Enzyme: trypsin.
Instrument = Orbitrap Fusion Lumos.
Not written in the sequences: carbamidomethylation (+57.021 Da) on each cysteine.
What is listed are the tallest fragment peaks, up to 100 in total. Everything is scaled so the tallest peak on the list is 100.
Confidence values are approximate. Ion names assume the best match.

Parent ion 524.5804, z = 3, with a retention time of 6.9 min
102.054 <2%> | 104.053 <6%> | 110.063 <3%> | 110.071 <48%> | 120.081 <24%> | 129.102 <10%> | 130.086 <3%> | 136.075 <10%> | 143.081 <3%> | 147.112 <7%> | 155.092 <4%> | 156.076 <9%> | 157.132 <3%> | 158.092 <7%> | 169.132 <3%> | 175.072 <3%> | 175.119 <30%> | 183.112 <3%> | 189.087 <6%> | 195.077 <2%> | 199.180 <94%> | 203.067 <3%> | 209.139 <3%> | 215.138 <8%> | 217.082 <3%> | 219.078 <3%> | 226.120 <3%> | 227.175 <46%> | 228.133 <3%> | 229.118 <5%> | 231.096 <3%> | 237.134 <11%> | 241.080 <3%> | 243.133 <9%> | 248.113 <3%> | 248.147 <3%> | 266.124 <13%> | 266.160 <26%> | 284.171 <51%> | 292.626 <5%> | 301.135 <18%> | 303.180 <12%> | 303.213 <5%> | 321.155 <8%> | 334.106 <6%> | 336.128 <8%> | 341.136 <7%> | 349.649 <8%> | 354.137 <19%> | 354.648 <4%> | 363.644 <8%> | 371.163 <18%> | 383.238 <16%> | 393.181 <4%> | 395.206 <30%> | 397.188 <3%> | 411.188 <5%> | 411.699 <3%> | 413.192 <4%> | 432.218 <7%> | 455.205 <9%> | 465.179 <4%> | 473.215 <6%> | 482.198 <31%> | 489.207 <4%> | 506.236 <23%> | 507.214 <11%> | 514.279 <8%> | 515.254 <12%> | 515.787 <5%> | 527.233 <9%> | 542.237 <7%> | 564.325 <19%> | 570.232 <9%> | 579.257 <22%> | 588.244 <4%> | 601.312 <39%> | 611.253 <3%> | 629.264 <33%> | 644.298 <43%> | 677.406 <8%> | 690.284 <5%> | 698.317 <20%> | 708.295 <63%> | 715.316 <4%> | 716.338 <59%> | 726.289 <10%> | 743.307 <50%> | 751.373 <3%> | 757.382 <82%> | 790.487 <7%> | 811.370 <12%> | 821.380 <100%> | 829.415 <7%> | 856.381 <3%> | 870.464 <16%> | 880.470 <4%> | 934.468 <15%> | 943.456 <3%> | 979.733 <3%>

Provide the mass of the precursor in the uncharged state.
Taking the proton mass 1.00728 off the m/z and then multiplying by 3 gives 1570.719 Da.

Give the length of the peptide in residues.
Peptide length = 13 residues.

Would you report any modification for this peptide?
No, nothing to report.

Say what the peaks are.
102.05 Imm-E; 104.05 Imm-M; 110.07 Imm-H; 120.08 Imm-F; 129.10 y1-H2O; 130.09 y1-NH3; 147.11 y1; 189.09 a2; 217.08 b2; 266.16 y2-H2O; 284.17 y2; 334.11 internal DSM; 336.13 b3-H2O; 354.14 b3; 363.64 b6-NH3++; 383.24 y3; 413.19 internal HQF; 455.21 internal SMVH; 482.20 b4; 514.28 y4; 527.23 internal HQFN; 542.24 internal EHQF; 601.31 y5; 611.25 b5-H2O; 629.26 b5; 698.32 y6-H2O; 715.32 a6; 716.34 y6; 726.29 b6-NH3; 743.31 b6; 829.42 y7; 856.38 b7; 943.46 y8

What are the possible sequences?
SEHQFNIDSMVHK
How sure: high, 99%
Alternative assignments: none found

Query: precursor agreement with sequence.
The expected m/z is 524.5806, making the error -0.3 ppm.

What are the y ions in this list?
y1, y2, y3, y4, y5, y6, y7 and y8.